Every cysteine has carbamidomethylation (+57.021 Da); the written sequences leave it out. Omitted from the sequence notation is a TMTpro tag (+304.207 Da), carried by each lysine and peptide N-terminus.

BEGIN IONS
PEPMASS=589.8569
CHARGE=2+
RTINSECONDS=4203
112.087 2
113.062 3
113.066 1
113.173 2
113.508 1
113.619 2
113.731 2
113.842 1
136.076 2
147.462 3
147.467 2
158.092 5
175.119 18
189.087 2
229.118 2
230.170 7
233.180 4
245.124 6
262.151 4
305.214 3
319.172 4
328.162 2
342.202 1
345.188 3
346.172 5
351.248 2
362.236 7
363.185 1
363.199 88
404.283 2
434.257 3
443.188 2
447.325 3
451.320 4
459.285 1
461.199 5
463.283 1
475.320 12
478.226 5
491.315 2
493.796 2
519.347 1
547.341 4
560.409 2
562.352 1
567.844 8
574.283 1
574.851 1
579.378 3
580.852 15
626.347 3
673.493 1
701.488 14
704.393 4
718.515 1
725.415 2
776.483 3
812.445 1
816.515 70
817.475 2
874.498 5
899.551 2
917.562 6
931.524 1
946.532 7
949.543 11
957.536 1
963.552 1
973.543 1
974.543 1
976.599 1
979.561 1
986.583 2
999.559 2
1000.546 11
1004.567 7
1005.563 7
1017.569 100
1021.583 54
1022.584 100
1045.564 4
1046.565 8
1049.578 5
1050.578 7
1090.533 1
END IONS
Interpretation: GLLLDTSR
Reliability: 50%
Also possible: GILIDTSR (50%)
Leucine and isoleucine cannot be told apart here.
Ions assigned, taking the likeliest candidate:
363.20  y3
816.52  b5
175.12  y1
580.85  p-H2O++
701.49  b4
475.32  b2
362.24  b1
245.12  y2-NH3
917.56  b6
478.23  y4
461.20  y4-NH3
158.09  y1-NH3
346.17  y3-NH3
704.39  y6
262.15  y2
345.19  y3-H2O
305.21  intact tag
447.33  a2
560.41  a3
986.58  b7-H2O
817.48  y7
899.55  b6-H2O
112.09  immonium R-NH3
574.28  y5-NH3
673.49  a4
342.20  int. LLD

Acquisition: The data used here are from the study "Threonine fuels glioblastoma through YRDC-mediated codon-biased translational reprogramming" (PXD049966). The analysed material came from Homo sapiens. Conditions of this sample: strain: GSC456; material: glioblastoma stem cells; health: glioblastoma; fraction: 04. Protein cleavage by trypsin. Spectra were acquired by HCD fragmentation; the instrument was Orbitrap Fusion Lumos.